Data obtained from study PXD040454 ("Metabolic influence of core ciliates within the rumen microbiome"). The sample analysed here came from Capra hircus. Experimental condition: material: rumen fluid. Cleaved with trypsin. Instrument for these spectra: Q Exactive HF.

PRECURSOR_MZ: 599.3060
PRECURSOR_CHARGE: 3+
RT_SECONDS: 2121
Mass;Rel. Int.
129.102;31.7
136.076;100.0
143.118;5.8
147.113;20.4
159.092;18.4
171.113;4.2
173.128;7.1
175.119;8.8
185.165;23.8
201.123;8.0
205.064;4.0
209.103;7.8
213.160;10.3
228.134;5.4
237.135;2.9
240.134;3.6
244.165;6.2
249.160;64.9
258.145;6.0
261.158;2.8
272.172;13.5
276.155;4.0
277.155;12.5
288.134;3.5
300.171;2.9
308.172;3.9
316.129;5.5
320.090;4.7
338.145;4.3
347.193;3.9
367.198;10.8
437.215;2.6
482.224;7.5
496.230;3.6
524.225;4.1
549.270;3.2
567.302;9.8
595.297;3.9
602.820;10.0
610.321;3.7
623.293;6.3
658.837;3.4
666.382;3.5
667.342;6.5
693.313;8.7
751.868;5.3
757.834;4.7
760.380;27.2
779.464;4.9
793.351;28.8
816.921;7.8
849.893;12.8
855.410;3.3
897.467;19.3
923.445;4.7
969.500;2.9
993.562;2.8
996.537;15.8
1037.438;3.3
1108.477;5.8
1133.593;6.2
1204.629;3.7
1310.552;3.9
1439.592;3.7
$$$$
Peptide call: YLWEAHVSSLKDGYK (confidence 0.99)
Calculated monoisotopic mass: 1794.8941 Da | Backbone bonds with an ion: 11 of 14 | Order not shown by the fragments: S8-L10, G13-Y14
Matched peaks: y(1) (147.113) | y(3) (367.198) | y(4) (482.224) | y(5) (610.321) | y(8) (897.467) | y(9) (996.537) | y(10) (1133.593) | y(10)^2+ (567.302) | y(11) (1204.629) | y(11)^2+ (602.820) | y(12)^2+ (667.342) | y(13)^2+ (760.380) | y(14)^2+ (816.921) | b(2) (277.155) | y(1)-18 (129.102) | y(13)-17^2+ (751.868) | a(2) (249.160) | internal SL-28 (173.128) | internal SL (201.123) | internal AH (209.103) | internal HV (237.135) | internal WE-28 (288.134) | internal LW (300.171) | internal AHV (308.172) | internal WE (316.129) | internal EAH (338.145) | internal EAHV (437.215) | internal WEAH (524.225) | Imm-Y (136.076) | Imm-W (159.092)